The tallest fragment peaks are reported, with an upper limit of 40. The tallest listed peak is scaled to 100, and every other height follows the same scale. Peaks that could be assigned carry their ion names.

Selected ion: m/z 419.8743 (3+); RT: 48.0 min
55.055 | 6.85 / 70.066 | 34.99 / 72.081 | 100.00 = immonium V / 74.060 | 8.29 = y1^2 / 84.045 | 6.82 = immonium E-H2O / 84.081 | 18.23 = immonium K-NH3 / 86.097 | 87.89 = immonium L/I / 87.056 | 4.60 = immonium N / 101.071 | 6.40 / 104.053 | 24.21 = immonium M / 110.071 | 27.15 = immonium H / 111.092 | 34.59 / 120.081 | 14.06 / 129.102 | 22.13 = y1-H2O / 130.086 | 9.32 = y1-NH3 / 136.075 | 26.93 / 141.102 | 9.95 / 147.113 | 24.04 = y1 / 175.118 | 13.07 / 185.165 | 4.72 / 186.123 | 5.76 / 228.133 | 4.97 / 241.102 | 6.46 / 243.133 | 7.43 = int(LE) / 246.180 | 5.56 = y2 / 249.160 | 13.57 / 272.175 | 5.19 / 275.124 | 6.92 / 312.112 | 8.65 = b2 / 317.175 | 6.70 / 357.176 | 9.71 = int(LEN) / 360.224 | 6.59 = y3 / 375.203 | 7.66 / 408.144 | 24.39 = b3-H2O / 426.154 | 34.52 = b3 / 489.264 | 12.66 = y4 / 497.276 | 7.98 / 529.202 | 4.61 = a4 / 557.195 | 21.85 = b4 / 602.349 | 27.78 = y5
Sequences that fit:
1. HC[Propionamide]NMVLENVK (confidence 99%)
Calculated monoisotopic mass: 1256.6006 Da; Precursor mass error: +0.4 ppm; Matched intensity: 70%; From protein: Small nuclear ribonucleoprotein Sm D2 (SNRPD2, P62316); Residues: 62-71; Protein's organism: Homo sapiens; Order not fixed by the main ion series: H1-C2

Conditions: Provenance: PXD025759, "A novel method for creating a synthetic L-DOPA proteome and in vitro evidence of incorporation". The sample material stems from Homo sapiens. Enzyme used for proteolysis: trypsin. Instrument of acquisition: Q Exactive.